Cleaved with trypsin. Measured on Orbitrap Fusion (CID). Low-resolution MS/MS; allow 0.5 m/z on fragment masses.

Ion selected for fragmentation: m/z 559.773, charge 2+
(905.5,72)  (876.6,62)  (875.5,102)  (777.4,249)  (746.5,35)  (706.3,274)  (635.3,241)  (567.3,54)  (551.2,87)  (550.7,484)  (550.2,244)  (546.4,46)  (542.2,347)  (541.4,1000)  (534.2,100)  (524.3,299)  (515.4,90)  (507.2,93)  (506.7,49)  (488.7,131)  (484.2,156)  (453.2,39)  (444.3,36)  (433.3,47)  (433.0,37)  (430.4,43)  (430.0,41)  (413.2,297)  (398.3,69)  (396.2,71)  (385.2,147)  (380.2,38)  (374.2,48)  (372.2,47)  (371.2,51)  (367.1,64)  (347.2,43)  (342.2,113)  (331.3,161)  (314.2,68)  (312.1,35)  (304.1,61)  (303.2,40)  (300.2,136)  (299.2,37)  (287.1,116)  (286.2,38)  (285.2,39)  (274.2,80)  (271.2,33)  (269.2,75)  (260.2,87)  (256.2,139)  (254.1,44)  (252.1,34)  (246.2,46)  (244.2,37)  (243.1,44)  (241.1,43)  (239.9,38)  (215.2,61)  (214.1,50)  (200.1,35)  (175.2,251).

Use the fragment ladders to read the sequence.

The precursor has m/z 559.773 and charge 2+, which gives a neutral mass of 1117.531 Da.

The y-ion series, read from the C-terminus, with a start of 19.018 (water plus a proton):
y1 175.2: +156.2 = R
y2 304.1: +128.9 = E
y3 433.3: +129.2 = E
y4 534.2: +100.9 = T
y5 635.3: +101.1 = T
y6 706.3: +71.0 = A
y7 777.4: +71.1 = A
y8 905.5: +128.1 = K/Q
The last y ion falls 213.0 short of MH+, which corresponds to a gap that fits G + R, or N + V (order open)

b series from the N-terminal end, starting value H+ (1.007):
b ion 214.1: +213.1 = a gap that fits G + R, or N + V (order open)
b ion 342.2: +128.1 = K/Q
b ion 413.2: +71.0 = A
b ion 484.2: +71.0 = A

Sequence with mass gaps: <213.1>(K/Q)AATTEER.

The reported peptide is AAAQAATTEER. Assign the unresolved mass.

AAA weighs 213.111, for the gap of 213.1.
The whole peptide comes to 1117.536 Da, against 1117.531 measured.

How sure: 99%
Peaks accounted for:
550.7,precursor-H2O(2+)
524.3,y10(2+)
413.2,b5
706.3,y6
175.2,y1
777.4,y7
635.3,y5
484.2,b6
385.2,a5
488.7,y9(2+)
287.1,y2-NH3
342.2,b4
534.2,y4
515.4,y10-H2O(2+)
905.5,y8
396.2,b5-NH3
314.2,a4
304.1,y2
567.3,b7-H2O
214.1,b3
433.3,y3
453.2,y8(2+)